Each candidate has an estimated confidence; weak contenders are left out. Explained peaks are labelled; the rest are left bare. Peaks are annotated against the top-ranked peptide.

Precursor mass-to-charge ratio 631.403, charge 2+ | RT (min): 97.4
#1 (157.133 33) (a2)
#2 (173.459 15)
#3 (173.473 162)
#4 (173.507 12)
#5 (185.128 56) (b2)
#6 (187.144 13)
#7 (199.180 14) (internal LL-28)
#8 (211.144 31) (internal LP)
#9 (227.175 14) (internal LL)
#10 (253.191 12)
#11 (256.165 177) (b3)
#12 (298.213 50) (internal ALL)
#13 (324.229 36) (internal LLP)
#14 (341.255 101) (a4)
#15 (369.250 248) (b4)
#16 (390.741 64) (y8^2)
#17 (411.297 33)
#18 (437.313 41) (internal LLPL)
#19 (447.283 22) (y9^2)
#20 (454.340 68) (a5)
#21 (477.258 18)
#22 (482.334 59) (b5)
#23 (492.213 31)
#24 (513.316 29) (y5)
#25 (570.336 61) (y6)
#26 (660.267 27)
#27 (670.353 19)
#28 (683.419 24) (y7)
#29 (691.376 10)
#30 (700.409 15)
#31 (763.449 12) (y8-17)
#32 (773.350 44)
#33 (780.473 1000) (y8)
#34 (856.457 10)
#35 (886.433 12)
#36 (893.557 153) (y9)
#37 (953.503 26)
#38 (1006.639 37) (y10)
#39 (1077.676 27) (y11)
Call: LAALLPLGPGALR
Conf.: near certain
PTMs: none | Molecular formula: C59H104N16O14 | Monoisotopic mass: 1260.7918 Da | Share of listed intensity explained: 84% | Cleavages seen: 7 of 12 | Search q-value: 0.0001 | Measured neutral mass: 1260.791 Da | Stretches of unproven order: L1-A2, P9-R13

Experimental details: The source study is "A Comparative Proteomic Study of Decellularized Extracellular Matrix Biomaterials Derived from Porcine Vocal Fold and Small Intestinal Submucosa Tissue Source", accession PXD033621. This sample is of Sus scrofa origin. Experimental condition: material: small intestinal submucosa; treatment: decellularized (commercial). Enzymatic digestion was performed using trypsin. The mass spectrometer was Orbitrap Fusion.